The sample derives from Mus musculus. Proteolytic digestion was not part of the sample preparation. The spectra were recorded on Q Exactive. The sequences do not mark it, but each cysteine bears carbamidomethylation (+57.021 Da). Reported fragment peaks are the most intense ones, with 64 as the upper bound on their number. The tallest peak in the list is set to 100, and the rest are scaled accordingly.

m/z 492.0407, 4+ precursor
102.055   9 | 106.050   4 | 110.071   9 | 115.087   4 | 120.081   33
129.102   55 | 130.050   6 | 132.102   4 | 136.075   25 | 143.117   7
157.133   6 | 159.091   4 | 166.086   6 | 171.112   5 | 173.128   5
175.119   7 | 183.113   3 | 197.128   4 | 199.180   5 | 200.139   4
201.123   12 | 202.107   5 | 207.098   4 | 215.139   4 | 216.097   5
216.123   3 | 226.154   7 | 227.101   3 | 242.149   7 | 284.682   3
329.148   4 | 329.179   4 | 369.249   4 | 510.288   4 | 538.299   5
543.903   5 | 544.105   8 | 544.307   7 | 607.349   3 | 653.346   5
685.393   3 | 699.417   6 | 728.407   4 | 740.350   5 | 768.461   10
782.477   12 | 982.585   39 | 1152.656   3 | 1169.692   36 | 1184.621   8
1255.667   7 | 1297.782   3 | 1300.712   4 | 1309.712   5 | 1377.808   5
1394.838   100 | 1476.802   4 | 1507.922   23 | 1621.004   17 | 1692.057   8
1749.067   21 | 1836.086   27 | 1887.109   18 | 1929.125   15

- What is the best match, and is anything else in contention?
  {"[Acetyl]-SSGALLPKPQMRGLLAKR": "very high"}

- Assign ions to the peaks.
  175.119 (y1); 1169.692 (y10); 1297.782 (y11); 1394.838 (y12); 1507.922 (y13); 1621.004 (y14); 1692.057 (y15); 1749.067 (y16); 1836.086 (y17); 130.050 (b1); 1152.656 (y10-NH3); 1377.808 (y12-NH3); 102.055 (a1); 216.097 (internal SGA); 242.149 (internal GAL); 329.179 (internal SGAL)

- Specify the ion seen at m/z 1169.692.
  m/z 1169.692 corresponds to y10, i.e. the last 10 residues (PQMRGLLAKR), charge 1+.

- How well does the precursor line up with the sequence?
  By calculation the m/z is 492.0411, which means an error of -0.8 ppm.